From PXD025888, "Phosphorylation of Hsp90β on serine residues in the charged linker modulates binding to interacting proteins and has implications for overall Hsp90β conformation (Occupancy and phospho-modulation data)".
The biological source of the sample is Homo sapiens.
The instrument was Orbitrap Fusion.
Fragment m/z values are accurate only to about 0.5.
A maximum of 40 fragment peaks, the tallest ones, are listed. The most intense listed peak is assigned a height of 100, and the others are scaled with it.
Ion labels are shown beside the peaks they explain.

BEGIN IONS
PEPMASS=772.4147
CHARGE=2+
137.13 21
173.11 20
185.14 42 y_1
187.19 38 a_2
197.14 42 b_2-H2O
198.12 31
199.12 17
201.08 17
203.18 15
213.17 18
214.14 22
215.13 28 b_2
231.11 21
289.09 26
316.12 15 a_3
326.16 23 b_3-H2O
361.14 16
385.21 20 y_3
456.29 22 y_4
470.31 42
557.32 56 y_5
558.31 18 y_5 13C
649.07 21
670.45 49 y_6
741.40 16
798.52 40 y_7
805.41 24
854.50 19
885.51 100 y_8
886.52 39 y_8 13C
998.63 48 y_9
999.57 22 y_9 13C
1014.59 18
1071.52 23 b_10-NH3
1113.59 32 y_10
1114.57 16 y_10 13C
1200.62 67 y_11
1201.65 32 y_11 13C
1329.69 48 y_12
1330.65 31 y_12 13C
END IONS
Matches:
  ITESDLSQLTASIR[Label:13C(6)15N(4)] (near certain)
Calculated mass: 1542.8129 Da; Explained intensity: 70%; Taxon: Homo sapiens; Residues whose order the peaks leave open: I1-T2, S12-I13